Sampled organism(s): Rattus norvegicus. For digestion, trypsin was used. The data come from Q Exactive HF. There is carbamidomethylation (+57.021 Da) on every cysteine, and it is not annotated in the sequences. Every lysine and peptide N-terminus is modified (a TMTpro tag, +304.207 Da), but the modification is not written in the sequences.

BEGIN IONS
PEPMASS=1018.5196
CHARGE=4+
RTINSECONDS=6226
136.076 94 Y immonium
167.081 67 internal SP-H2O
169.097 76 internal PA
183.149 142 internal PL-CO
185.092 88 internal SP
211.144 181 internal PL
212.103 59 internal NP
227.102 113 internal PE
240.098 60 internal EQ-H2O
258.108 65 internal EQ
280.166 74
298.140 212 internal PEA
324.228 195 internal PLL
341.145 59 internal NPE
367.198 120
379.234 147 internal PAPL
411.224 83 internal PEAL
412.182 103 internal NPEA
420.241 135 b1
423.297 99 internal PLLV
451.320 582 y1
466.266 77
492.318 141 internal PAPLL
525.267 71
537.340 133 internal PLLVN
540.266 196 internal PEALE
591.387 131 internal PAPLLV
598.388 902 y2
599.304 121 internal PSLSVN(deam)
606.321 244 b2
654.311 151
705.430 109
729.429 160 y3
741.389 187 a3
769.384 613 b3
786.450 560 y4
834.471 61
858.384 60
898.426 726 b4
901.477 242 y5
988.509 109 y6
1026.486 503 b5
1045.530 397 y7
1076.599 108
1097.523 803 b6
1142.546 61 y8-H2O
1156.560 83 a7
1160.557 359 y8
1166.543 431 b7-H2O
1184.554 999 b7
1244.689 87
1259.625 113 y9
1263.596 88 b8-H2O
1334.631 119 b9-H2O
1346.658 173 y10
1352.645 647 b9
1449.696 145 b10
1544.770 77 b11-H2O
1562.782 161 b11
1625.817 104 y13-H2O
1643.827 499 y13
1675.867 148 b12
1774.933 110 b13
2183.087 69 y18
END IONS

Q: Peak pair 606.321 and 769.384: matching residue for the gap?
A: The observed gap, 163.063, agrees with the residue mass of tyrosine (Y), 163.063.

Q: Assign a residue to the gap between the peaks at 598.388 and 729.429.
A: Delta = 131.041; match: methionine (M) (residue mass 131.040).

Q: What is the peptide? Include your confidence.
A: DWYEQASPAPLLVNPEALEPSLSVN(deam)GSDGMFK (confidence 0.99)